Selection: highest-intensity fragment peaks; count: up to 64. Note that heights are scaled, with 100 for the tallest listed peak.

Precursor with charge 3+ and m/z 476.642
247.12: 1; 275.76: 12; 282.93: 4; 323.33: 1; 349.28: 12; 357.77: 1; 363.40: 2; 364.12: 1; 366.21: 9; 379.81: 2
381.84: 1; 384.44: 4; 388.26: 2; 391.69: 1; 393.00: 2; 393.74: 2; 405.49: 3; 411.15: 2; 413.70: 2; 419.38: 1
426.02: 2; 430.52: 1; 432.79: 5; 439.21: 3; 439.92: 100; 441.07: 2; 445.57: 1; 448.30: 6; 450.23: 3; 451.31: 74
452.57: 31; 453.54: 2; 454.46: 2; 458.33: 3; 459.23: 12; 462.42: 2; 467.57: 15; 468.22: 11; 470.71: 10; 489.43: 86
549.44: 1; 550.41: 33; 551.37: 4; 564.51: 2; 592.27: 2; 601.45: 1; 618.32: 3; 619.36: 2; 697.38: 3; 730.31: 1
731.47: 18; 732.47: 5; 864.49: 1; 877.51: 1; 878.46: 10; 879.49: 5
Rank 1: (tmtpro)-ALELFVK(tmtpro)
Certainty: 98%
Modifications: a TMTpro tag on the N-terminus and a TMTpro tag on K7 | Formula: C56[13C]14H116N10[15N]4O16 | Intensity explained: 71% | Source protein: Ubiquitin carboxyl-terminal hydrolase 36 (USP36, Q9P275) | Organism: Homo sapiens | Observed mass: 1426.904 Da
Peak identities: {"275.76": "y2++", "349.28": "y3++", "366.21": "b4++", "439.92": "b5++", "451.31": "y1", "489.43": "b6++ or b2", "550.41": "y2", "551.37": "y2 M+1", "618.32": "b3", "619.36": "b3 M+1", "697.38": "y3", "731.47": "b4", "732.47": "b4 M+1", "878.46": "b5", "879.49": "b5 M+1"}

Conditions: The sample derives from Homo sapiens. Sample conditions: strain: neuroblastoma cell line expressing inducible ALK-BirA*; material: cells; extract: streptavidin pull-down of biotinylated proteins. Digested with trypsin. Acquired on Orbitrap Fusion Lumos with CID. Expect fragment mass errors of up to 0.5 m/z.